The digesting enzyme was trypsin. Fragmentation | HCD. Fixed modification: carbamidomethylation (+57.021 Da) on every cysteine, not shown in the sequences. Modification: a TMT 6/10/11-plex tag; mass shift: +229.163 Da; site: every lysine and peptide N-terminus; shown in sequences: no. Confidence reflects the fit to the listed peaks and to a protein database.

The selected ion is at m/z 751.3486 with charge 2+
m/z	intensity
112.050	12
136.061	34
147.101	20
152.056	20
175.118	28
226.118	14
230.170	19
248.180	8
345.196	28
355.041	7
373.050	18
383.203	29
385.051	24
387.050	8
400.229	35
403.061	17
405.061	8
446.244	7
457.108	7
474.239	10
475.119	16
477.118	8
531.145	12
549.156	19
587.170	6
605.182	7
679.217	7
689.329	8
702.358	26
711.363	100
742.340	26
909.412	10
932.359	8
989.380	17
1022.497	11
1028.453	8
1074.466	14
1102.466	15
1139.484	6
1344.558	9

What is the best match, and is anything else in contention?
1. DETNY(+79.97)GIPQR 99%

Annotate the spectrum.
175.118: y1, 400.229: y3, 1028.453: y8, 345.196: b1, 474.239: b2, 689.329: b4, 932.359: b5, 989.380: b6, 1102.466: b7, 383.203: y3-NH3, 1139.484: y9-H2O, 446.244: a2, 1074.466: a7, 702.358: precursor-H3PO4²⁺, 742.340: precursor-H2O²⁺, 230.170: cleaved tag

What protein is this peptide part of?
Small ribosomal subunit protein RACK1 (RACK1, P63244), residues 48 to 57.

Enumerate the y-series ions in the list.
y1, y3 and y8.

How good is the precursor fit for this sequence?
From the calculated m/z, 751.3479, an error of +0.9 ppm follows.

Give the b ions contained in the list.
b1, b2, b4, b5, b6 and b7.